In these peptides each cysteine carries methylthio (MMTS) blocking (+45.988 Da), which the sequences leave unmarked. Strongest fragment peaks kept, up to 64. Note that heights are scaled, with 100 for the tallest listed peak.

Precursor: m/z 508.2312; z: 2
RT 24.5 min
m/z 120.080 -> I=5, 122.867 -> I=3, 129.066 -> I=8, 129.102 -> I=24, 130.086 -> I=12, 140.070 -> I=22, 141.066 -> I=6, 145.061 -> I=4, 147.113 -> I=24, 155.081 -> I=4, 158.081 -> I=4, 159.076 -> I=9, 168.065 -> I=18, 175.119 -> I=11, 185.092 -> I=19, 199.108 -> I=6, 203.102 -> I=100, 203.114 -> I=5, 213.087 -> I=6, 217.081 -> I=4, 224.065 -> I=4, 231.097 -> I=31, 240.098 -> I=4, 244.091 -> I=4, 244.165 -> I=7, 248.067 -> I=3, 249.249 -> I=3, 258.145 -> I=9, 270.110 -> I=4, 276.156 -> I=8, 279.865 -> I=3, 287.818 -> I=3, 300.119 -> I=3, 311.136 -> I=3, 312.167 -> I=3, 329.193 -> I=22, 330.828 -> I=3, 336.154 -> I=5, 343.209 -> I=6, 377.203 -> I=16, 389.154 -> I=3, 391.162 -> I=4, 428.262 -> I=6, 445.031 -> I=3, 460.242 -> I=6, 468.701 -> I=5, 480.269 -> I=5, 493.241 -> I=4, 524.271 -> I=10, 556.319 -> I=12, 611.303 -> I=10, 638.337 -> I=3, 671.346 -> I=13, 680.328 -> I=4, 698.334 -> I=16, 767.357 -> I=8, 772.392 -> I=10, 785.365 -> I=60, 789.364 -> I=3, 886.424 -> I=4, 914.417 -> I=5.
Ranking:
  TESSSFTEK (high)
Modifications: none | Elemental formula: C42H66N10O19 | Calculated mass: 1014.4506 Da | Matched intensity: 57% | Backbone bonds with an ion: 8 of 8 | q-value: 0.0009 | Order not fixed by the main ion series: none
Peak assignments: 147.113 (y1), 276.156 (y2), 377.203 (y3), 524.271 (y4), 611.303 (y5), 698.334 (y6), 785.365 (y7), 914.417 (y8), 231.097 (b2), 129.102 (y1-H2O), 130.086 (y1-NH3), 258.145 (y2-H2O), 680.328 (y6-H2O), 767.357 (y7-H2O), 213.087 (b2-H2O), 300.119 (b3-H2O), 203.102 (a2), 217.081 (int(ES)), 336.154 (int(SFT)), 120.080 (immonium F)

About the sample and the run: The sample analysed here came from Marchantia polymorpha. Peptides were generated by digestion with trypsin. The fragmentation method was HCD, and the measurements were made on Orbitrap Exploris 480.